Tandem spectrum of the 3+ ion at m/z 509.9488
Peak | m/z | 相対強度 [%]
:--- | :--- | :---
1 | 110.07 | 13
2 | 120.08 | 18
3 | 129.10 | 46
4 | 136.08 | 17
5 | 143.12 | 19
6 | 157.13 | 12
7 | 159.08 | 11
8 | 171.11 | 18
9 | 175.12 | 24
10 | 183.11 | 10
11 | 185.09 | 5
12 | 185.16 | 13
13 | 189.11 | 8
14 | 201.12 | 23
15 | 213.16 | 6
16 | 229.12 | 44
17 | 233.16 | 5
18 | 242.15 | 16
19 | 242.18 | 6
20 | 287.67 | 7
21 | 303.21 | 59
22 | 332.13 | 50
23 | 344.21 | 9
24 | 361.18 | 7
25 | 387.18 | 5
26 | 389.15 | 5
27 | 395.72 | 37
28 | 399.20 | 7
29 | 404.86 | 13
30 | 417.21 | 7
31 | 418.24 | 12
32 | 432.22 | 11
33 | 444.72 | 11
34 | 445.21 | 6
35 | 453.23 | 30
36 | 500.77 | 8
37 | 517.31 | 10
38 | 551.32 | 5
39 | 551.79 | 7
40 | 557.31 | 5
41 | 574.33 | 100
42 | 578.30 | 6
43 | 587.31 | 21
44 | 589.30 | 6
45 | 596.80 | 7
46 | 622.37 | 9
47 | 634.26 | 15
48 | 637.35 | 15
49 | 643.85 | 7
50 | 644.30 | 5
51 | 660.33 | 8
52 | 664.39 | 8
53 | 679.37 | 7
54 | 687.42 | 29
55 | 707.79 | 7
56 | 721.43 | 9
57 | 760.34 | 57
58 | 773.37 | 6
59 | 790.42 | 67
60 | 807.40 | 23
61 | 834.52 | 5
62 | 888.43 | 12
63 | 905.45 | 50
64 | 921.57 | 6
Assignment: GLAIATLKPEC[Propionamide]GGAR
Est. probability: 0.35
Runners-up: GLALATLKPEC[Propionamide]GGAR (prob. 0.35)
The sequence fits with Ile and with Leu.
Observed mass: 1526.825 Da
Explained peaks (first sequence):
- 143.12: a2
- 171.11: b2
- 175.12: y1
- 242.15: b3
- 444.72: y8++
- 551.79: y10++
- 578.30: y11-H2O++
- 587.31: y11++
- 643.85: y12++
- 679.37: y13++
- 760.34: y7
- 888.43: y8

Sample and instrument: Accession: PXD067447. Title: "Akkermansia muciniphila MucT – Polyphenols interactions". The material is from Akkermansia muciniphila ATCC BAA-835. Recorded for this sample: strain: MucT (ATCC BAA-835); material: cells; medium: basal medium; treatment: vehicle control; time: 21 h. The protease here was trypsin. MS instrument: Orbitrap Exploris 480 | fragmentation: HCD.